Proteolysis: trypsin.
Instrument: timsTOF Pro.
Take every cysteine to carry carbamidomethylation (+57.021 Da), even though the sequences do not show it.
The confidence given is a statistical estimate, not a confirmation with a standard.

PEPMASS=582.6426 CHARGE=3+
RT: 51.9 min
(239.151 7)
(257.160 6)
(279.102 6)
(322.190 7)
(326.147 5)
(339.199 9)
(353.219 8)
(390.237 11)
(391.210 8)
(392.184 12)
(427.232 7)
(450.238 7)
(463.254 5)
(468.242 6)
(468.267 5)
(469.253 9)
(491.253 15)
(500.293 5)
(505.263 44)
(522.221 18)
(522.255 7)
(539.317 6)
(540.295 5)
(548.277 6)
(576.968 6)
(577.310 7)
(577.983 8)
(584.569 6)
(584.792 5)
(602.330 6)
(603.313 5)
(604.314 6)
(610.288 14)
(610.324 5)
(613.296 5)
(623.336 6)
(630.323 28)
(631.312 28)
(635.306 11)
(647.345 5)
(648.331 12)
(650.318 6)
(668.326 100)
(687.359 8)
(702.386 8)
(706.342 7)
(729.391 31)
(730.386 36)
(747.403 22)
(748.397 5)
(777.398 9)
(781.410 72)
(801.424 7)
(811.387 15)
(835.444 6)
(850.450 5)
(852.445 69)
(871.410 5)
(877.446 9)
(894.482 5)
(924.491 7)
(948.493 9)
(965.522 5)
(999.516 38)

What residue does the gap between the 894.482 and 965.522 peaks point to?
Peak-to-peak difference 71.040; matches alanine (A), residue mass 71.037.

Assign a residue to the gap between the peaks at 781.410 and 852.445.
The residue mass of alanine (A) is 71.037, which matches the gap of 71.035.

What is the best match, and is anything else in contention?
QKLDYVFALYDKDK (prob. 99%)

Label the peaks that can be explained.
239.151 = b2-H2O+ | 257.160 = b2+ | 326.147 = y5-NH3++ | 353.219 = b3-NH3+ | 390.237 = y3+ | 391.210 = y6++ | 392.184 = int(LDY) | 468.242 = b4-NH3+ | 491.253 = y8-H2O++ | 505.263 = y4+ | 522.221 = int(YDKD) | 576.968 = precursor-NH3+++ | 630.323 = b5-H2O+ | 631.312 = b5-NH3+ | 648.331 = b5+ | 650.318 = y5-H2O+ | 668.326 = y5+ | 729.391 = b6-H2O+ | 730.386 = b6-NH3+ | 747.403 = b6+ | 781.410 = y6+ | 852.445 = y7+ | 877.446 = b7-NH3+ | 894.482 = b7+ | 948.493 = b8-NH3+ | 965.522 = b8+ | 999.516 = y8+